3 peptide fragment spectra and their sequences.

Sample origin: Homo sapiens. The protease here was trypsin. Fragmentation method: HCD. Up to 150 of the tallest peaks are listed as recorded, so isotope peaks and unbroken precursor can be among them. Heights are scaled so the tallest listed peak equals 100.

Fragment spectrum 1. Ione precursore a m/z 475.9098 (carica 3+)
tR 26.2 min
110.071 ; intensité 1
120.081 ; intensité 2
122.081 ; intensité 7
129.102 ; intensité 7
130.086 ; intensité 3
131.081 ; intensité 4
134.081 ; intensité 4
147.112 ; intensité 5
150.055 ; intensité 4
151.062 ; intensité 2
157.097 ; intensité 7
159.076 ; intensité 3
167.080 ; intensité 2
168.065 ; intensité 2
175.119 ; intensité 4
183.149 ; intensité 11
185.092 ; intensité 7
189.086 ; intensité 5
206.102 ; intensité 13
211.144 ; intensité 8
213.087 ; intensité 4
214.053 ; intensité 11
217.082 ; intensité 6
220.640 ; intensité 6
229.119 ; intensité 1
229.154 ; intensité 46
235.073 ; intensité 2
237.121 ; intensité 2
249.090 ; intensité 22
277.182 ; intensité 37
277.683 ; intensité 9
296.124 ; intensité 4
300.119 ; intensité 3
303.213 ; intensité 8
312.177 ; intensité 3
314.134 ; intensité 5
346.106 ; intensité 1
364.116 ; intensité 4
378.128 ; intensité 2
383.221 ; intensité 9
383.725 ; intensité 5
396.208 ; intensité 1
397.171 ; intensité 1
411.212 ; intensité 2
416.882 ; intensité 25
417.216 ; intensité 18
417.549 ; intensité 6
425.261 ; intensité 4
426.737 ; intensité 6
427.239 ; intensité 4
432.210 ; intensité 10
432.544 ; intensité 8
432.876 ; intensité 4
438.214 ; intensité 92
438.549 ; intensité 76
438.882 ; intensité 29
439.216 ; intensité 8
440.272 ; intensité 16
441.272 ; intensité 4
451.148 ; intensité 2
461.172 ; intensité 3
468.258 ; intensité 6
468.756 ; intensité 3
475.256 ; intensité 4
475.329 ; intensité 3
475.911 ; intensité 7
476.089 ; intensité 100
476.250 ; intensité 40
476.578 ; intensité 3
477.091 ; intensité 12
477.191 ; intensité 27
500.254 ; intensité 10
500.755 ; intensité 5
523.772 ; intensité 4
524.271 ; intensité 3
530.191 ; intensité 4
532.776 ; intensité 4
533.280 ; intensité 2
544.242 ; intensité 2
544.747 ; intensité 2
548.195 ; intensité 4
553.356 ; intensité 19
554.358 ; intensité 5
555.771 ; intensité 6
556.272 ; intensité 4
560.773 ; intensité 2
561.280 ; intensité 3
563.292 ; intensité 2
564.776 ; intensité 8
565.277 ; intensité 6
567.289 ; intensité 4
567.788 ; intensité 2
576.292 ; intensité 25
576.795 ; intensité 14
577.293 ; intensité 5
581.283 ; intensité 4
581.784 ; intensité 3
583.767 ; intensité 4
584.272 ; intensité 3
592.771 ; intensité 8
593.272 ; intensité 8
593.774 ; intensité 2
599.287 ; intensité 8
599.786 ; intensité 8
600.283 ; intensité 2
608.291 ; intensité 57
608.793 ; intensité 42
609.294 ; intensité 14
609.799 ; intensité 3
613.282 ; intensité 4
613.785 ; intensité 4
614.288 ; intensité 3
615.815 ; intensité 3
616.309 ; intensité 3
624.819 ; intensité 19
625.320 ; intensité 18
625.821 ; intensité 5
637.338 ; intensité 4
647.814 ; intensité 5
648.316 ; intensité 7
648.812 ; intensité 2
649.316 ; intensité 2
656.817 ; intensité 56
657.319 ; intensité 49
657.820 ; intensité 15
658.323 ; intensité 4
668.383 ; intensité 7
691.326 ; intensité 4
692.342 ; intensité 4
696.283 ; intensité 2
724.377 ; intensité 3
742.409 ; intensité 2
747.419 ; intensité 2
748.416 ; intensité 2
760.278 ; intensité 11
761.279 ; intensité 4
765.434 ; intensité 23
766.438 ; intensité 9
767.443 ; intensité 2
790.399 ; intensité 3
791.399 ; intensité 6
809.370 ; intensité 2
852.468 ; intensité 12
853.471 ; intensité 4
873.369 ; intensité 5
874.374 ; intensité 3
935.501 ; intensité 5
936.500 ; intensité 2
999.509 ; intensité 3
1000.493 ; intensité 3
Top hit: LPSEM(+15.99)SPDLHRK
Confidence: 0.99
Peak annotations: 147.112 -> y_1; 303.213 -> y_2; 440.272 -> y_3; 220.640 -> y_3²⁺; 553.356 -> y_4; 277.182 -> y_4²⁺; 668.383 -> y_5; 765.434 -> y_6; 383.221 -> y_6²⁺; 852.468 -> y_7; 426.737 -> y_7²⁺; 999.509 -> y_8; 500.254 -> y_8²⁺; 564.776 -> y_9²⁺; 608.291 -> y_10²⁺; 656.817 -> y_11²⁺; 438.214 -> y_11³⁺; 211.144 -> b_2; 873.369 -> b_8; 129.102 -> y_1-H2O; 130.086 -> y_1-NH3; 747.419 -> y_6-H2O; 748.416 -> y_6-NH3; 935.501 -> y_8-CH4SO; 468.258 -> y_8-CH4SO²⁺; 532.776 -> y_9-CH4SO²⁺; 555.771 -> y_9-H2O²⁺; 576.292 -> y_10-CH4SO²⁺; 599.287 -> y_10-H2O²⁺; 624.819 -> y_11-CH4SO²⁺; 647.814 -> y_11-H2O²⁺; 809.370 -> b_8-CH4SO; 183.149 -> a_2; 475.911 -> precursor³⁺; 157.097 -> internal PS-CO; 167.080 -> internal PS-H2O; 185.092 -> internal PS; 189.086 -> internal SE-CO; 213.087 -> internal PD; 217.082 -> internal SE; 229.119 -> internal DL; 235.073 -> internal M(+15.99)S; 296.124 -> internal PSE-H2O; 300.119 -> internal SPD; 314.134 -> internal PSE; 346.106 -> internal SEM(+15.99)-H2O; 364.116 -> internal SEM(+15.99); 451.148 -> internal SEM(+15.99)S; 461.172 -> internal PSEM(+15.99); 110.071 -> immonium H; 277.683 -> y_4²⁺ 13C; 383.725 -> y_6²⁺ 13C; 427.239 -> y_7²⁺ 13C; 438.549 -> y_11³⁺ 13C; 438.882 -> y_11³⁺ 13C2; 439.216 -> y_11³⁺ 13C3; 441.272 -> y_3 13C; 468.756 -> y_8-CH4SO²⁺ 13C; 500.755 -> y_8²⁺ 13C; 533.280 -> y_9-CH4SO²⁺ 13C; 554.358 -> y_4 13C; 556.272 -> y_9-H2O²⁺ 13C; 565.277 -> y_9²⁺ 13C; 576.795 -> y_10-CH4SO²⁺ 13C; 577.293 -> y_10-CH4SO²⁺ 13C2; 599.786 -> y_10-H2O²⁺ 13C; 600.283 -> y_10-H2O²⁺ 13C2; 608.793 -> y_10²⁺ 13C; 609.294 -> y_10²⁺ 13C2; 609.799 -> y_10²⁺ 13C3; 625.320 -> y_11-CH4SO²⁺ 13C; 625.821 -> y_11-CH4SO²⁺ 13C2; 648.316 -> y_11-H2O²⁺ 13C; 648.812 -> y_11-H2O²⁺ 13C2; 649.316 -> y_11-H2O²⁺ 13C3; 657.319 -> y_11²⁺ 13C; 657.820 -> y_11²⁺ 13C2; 658.323 -> y_11²⁺ 13C3; 766.438 -> y_6 13C; 767.443 -> y_6 13C2; 853.471 -> y_7 13C; 874.374 -> b_8 13C; 936.500 -> y_8-CH4SO 13C

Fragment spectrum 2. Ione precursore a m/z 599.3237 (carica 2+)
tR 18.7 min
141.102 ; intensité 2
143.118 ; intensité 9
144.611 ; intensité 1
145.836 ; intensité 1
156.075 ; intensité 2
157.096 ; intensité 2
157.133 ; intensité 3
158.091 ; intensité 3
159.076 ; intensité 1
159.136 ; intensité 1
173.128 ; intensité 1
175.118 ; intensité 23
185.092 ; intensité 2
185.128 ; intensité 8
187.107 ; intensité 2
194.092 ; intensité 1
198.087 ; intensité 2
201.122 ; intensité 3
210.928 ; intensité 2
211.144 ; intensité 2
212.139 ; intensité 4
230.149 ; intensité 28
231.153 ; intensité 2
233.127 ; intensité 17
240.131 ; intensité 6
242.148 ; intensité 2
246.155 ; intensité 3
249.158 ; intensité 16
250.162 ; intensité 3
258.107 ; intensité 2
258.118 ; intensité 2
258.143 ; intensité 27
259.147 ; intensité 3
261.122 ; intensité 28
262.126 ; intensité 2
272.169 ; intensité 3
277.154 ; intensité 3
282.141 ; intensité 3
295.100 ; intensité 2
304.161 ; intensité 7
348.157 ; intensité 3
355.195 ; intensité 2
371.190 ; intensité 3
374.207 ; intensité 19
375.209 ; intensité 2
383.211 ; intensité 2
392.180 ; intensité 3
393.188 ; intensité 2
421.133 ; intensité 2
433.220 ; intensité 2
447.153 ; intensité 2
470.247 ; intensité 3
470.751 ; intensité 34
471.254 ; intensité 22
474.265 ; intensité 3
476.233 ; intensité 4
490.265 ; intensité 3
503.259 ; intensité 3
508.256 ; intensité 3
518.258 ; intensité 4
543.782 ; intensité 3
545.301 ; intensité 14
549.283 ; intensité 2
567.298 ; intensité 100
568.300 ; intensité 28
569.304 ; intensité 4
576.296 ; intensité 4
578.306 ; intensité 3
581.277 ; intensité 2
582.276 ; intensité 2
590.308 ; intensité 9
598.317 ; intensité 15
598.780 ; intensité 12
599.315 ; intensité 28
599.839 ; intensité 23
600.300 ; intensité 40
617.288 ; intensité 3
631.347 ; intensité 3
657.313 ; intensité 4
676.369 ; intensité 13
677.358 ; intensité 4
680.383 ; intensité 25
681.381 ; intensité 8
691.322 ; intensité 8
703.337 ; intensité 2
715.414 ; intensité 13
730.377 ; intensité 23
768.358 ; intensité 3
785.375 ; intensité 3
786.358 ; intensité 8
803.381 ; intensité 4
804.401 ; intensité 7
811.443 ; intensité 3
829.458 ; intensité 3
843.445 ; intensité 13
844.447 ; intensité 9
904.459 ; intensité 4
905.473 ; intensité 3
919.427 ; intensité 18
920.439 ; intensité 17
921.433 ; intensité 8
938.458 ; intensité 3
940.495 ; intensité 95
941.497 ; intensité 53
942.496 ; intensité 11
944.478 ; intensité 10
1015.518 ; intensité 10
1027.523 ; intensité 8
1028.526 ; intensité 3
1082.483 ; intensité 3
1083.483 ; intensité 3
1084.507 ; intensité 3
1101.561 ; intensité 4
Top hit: (+42.01)-KSPYLPSAHR
Confidence: 0.90
Runners-up: K(+42.01)SPYLPSAHR (confidence 0.05)
These differ only in where the modification sits.
Peak annotations (first sequence): 175.118 -> y_1; 383.211 -> y_3; 470.247 -> y_4; 567.298 -> y_5; 680.383 -> y_6; 843.445 -> y_7; 940.495 -> y_8; 470.751 -> y_8²⁺; 1027.523 -> y_9; 258.143 -> b_2; 355.195 -> b_3; 518.258 -> b_4; 631.347 -> b_5; 158.091 -> y_1-NH3; 549.283 -> y_5-H2O; 240.131 -> b_2-H2O; 503.259 -> b_9-H2O²⁺; 143.118 -> a_1; 230.149 -> a_2; 490.265 -> a_4; 590.308 -> precursor-H2O²⁺; 599.315 -> precursor²⁺; 157.096 -> internal SP-CO; 159.076 -> internal SA; 185.092 -> internal SP; 211.144 -> internal LP; 233.127 -> internal PY-CO; 249.158 -> internal YL-CO; 261.122 -> internal PY; 277.154 -> internal YL; 348.157 -> internal SPY; 374.207 -> internal PYL; 393.188 -> internal PSAH; 471.254 -> internal PYLP; 231.153 -> a_2 13C; 250.162 -> internal YL-CO 13C; 259.147 -> b_2 13C; 262.126 -> internal PY 13C; 375.209 -> internal PYL 13C; 568.300 -> y_5 13C; 569.304 -> y_5 13C2; 681.381 -> y_6 13C; 844.447 -> y_7 13C; 941.497 -> y_8 13C; 942.496 -> y_8 13C2; 1028.526 -> y_9 13C

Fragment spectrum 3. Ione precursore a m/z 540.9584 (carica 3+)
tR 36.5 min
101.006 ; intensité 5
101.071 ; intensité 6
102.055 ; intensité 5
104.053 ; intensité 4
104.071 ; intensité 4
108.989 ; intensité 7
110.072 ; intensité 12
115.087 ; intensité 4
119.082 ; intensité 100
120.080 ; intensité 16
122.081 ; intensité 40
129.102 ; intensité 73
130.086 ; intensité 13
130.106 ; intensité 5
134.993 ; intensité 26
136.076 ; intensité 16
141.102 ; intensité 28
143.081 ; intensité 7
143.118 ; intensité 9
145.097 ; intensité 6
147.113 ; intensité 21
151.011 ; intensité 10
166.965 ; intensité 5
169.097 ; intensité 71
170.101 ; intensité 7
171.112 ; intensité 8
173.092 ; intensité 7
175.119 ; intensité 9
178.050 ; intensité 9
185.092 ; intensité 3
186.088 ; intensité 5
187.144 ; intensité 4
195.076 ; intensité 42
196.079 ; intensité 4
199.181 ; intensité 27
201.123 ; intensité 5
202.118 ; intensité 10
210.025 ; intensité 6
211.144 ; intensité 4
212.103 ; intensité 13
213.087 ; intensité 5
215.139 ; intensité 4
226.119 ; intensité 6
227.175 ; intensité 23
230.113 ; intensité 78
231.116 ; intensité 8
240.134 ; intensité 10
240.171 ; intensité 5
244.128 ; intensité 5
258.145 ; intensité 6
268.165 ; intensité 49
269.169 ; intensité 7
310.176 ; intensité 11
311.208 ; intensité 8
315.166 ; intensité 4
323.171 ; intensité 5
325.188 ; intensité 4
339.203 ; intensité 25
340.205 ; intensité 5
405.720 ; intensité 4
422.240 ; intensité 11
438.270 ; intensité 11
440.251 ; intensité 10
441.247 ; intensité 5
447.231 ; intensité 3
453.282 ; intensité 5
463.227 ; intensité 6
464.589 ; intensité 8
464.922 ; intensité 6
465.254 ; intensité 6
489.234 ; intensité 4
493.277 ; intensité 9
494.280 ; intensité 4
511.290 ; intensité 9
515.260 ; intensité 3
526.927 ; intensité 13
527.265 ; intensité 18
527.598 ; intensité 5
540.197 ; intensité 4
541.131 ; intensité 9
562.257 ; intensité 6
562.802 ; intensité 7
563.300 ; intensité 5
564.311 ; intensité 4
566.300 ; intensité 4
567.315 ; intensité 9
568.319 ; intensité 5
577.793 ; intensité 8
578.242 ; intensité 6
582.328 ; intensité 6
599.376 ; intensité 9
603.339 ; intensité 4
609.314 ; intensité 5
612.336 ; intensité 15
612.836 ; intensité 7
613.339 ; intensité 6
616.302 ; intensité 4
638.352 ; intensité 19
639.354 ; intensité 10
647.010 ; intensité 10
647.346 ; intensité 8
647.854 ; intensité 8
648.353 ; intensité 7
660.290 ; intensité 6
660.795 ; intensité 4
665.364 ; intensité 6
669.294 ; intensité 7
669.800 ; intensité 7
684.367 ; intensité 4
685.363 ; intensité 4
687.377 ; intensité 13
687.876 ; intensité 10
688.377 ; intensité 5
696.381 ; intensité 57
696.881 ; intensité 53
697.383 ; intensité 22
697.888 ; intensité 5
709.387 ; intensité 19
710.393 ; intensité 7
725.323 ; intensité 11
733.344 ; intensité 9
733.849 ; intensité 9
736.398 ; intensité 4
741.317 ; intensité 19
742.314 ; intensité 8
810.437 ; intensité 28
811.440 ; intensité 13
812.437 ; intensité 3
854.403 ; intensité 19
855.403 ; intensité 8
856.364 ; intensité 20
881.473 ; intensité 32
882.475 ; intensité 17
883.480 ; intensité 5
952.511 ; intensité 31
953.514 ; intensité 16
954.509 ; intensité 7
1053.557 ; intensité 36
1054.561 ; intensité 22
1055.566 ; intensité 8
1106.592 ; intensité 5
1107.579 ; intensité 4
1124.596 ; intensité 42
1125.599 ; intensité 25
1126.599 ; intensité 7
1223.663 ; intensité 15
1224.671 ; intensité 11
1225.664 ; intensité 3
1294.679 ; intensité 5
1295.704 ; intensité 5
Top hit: TQPAVATAATAAEKYK
Confidence: 0.99
Peak annotations: 147.113 -> y_1; 310.176 -> y_2; 438.270 -> y_3; 567.315 -> y_4; 638.352 -> y_5; 709.387 -> y_6; 810.437 -> y_7; 405.720 -> y_7²⁺; 881.473 -> y_8; 952.511 -> y_9; 1053.557 -> y_10; 1124.596 -> y_11; 562.802 -> y_11²⁺; 1223.663 -> y_12; 612.336 -> y_12²⁺; 647.854 -> y_13²⁺; 696.381 -> y_14²⁺; 464.589 -> y_14³⁺; 230.113 -> b_2; 129.102 -> y_1-H2O; 130.086 -> y_1-NH3; 1106.592 -> y_11-H2O; 687.377 -> y_14-H2O²⁺; 212.103 -> b_2-H2O; 213.087 -> b_2-NH3; 202.118 -> a_2; 226.119 -> internal ATA-H2O; 244.128 -> internal ATA; 268.165 -> internal PAV; 315.166 -> internal ATAA; 339.203 -> internal PAVA; 440.251 -> internal PAVAT; 511.290 -> internal PAVATA; 101.071 -> immonium Q; 102.055 -> immonium E; 136.076 -> immonium Y; 130.106 -> y_1-H2O 13C; 231.116 -> b_2 13C; 269.169 -> internal PAV 13C; 340.205 -> internal PAVA 13C; 464.922 -> y_14³⁺ 13C; 465.254 -> y_14³⁺ 13C2; 563.300 -> y_11²⁺ 13C; 568.319 -> y_4 13C; 612.836 -> y_12²⁺ 13C; 613.339 -> y_12²⁺ 13C2; 639.354 -> y_5 13C; 648.353 -> y_13²⁺ 13C; 687.876 -> y_14-H2O²⁺ 13C; 688.377 -> y_14-H2O²⁺ 13C2; 696.881 -> y_14²⁺ 13C; 697.383 -> y_14²⁺ 13C2; 697.888 -> y_14²⁺ 13C3; 710.393 -> y_6 13C; 811.440 -> y_7 13C; 812.437 -> y_7 13C2; 882.475 -> y_8 13C; 883.480 -> y_8 13C2; 953.514 -> y_9 13C; 954.509 -> y_9 13C2; 1054.561 -> y_10 13C; 1055.566 -> y_10 13C2; 1125.599 -> y_11 13C; 1126.599 -> y_11 13C2; 1224.671 -> y_12 13C; 1225.664 -> y_12 13C2